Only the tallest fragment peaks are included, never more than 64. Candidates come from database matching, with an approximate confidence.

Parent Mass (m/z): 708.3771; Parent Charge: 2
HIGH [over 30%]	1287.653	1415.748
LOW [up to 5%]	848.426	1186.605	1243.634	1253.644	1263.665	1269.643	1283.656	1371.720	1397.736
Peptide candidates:
1. KISLTYNVQAEK and a sodium ion in place of a proton (+21.982 Da), position not fixed by the fragments, low
Precursor neutral mass: 1414.740 Da
Assignments: 1269.643 -> b11; 1287.653 -> y11; 1415.748 -> parent

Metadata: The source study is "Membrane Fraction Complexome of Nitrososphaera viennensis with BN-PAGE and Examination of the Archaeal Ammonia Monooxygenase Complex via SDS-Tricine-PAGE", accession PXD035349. organism=Nitrososphaera viennensis EN76. Enzyme: trypsin. Measured on Q Exactive HF. Charge deconvolution was applied to those fragments whose charge was readable.